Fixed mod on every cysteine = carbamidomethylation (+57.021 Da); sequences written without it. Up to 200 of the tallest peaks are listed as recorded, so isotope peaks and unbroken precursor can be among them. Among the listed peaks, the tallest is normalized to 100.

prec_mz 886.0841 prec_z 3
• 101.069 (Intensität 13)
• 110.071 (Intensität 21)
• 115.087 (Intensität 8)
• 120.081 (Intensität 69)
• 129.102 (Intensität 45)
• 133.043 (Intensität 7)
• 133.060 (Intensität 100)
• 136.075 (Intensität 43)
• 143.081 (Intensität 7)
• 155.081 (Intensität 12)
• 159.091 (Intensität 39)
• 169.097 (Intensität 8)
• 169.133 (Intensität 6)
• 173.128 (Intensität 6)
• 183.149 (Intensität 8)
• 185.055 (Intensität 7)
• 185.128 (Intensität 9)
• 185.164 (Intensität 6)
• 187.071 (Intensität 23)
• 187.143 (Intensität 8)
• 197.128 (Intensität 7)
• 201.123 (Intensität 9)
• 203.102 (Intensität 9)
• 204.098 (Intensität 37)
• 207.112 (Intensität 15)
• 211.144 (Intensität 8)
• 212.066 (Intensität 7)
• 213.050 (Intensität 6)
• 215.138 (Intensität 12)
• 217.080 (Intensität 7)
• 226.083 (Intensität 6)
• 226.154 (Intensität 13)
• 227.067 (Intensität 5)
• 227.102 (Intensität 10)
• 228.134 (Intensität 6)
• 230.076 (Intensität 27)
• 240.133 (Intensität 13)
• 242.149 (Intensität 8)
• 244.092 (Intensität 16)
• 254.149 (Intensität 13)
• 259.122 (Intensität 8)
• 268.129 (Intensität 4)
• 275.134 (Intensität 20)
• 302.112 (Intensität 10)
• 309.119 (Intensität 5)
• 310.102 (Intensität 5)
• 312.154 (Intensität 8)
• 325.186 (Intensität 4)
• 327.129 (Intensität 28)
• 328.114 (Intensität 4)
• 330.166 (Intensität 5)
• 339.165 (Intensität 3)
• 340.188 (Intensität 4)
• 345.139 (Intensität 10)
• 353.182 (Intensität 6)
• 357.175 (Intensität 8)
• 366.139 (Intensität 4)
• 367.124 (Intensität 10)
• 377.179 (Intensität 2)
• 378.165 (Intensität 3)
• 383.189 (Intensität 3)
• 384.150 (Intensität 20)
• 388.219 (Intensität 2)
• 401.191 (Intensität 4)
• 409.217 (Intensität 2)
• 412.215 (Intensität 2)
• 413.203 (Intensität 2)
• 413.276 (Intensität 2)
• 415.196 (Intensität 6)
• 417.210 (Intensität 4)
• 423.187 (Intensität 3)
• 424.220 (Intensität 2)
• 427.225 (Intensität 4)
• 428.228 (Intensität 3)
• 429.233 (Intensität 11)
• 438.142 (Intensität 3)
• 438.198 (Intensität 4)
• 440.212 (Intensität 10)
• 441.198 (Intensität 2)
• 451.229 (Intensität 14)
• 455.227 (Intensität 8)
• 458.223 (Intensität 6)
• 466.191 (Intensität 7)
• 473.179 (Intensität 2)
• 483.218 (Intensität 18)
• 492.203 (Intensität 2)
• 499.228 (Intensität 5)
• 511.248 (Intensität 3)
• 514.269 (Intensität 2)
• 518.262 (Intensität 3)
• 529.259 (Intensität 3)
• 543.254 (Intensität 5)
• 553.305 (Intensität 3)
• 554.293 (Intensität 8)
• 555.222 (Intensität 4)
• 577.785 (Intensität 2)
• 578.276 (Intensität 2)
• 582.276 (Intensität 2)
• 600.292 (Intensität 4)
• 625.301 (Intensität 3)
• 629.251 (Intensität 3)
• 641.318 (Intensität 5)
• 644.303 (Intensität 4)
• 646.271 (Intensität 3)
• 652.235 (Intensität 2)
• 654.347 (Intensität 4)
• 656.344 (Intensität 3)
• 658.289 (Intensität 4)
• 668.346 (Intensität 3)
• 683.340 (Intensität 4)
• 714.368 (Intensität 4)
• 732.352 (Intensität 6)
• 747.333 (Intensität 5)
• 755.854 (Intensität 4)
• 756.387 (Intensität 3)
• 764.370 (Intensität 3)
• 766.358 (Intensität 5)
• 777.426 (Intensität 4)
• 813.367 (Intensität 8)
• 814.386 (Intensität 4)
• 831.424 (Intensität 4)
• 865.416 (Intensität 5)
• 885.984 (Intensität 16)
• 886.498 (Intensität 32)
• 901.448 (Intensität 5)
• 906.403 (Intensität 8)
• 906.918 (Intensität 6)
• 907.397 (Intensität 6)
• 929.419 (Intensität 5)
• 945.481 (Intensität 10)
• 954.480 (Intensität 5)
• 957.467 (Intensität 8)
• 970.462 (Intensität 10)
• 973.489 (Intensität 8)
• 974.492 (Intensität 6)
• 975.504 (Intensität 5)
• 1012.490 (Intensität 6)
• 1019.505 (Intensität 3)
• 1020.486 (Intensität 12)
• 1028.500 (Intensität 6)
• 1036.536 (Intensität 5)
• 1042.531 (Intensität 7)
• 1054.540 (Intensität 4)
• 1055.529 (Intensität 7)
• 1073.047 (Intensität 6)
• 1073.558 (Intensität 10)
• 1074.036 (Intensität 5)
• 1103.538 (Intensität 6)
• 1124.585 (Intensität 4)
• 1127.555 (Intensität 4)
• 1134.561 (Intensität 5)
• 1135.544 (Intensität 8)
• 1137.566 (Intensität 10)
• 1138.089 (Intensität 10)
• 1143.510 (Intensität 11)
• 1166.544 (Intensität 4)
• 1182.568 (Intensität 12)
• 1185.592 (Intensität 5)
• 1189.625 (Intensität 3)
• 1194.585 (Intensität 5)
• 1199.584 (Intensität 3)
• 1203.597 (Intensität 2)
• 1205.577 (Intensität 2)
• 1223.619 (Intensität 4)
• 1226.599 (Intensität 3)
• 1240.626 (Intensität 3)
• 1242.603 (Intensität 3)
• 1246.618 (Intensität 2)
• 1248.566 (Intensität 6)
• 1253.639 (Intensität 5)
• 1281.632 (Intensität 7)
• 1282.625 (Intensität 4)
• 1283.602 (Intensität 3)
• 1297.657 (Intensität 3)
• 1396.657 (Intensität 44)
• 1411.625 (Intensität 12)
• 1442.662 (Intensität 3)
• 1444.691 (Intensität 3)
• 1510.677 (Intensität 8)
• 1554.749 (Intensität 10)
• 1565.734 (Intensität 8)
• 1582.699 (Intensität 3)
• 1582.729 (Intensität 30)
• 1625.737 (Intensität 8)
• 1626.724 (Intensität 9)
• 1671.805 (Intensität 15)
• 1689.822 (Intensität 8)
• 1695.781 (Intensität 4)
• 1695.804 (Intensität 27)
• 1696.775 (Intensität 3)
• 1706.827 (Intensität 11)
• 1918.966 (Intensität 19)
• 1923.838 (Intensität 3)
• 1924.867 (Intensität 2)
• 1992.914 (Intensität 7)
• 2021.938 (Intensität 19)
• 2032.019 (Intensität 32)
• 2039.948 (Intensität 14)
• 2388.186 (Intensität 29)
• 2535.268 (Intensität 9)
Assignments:
* 133.060 = y1
* 136.075 = immonium Y
* 159.091 = immonium W
* 204.098 = y2
* 327.129 = b3
* 230.076 = b2
* 187.071 = y2-NH3
* 275.134 = y3
* 384.150 = b4
* 483.218 = b5
* 254.149 = internal PGV
* 101.069 = immonium Q
* 1411.625 = b12
* 367.124 = b4-NH3
* 345.139 = internal QDT
* 357.175 = internal IQD
* 1625.737 = b14
* 813.367 = b14(2+)
* 1510.677 = b13
* 906.403 = b15(2+)
* 957.467 = b9-NH3
* 312.154 = internal DTI-H2O
* 455.227 = a5
* 133.043 = immonium C(cam)
* 466.191 = b5-NH3
* 212.066 = b2-H2O
* 1248.566 = b11
* 732.352 = y7
* 213.050 = b2-NH3
* 458.223 = internal IQDT
* 415.196 = internal DWI
* 543.254 = internal DWIQ
* 310.102 = b3-NH3
* 309.119 = b3-H2O
* 747.333 = b7
* 330.166 = internal DTI
* 417.210 = internal PGVY
* 755.854 = b13(2+)
* 366.139 = b4-H2O
* 438.142 = internal CNY
* 518.262 = internal PGVYT
* 629.251 = b6-NH3
* 378.165 = internal YVD
* 428.228 = internal WIQ
* 388.219 = y4
* 1205.577 = y21-NH3(2+)
* 1924.867 = b16
* 514.269 = internal VDWI
* 377.179 = internal NYV
Best candidate: DNPGVYTKVCNYVDWIQDTIAAN
Assignment confidence: high, 99%
Precursor mass error: +1.1 ppm; Bonds covered: 15 of 22; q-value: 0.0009; Precursor neutral mass: 2655.230 Da

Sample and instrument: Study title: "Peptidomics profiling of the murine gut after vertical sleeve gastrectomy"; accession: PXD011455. Derived from Mus musculus. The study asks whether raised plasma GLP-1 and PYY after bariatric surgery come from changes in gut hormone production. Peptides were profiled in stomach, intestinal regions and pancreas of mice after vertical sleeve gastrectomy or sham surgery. There was no protease digestion in this experiment. Measurements were performed with Q Exactive as the instrument.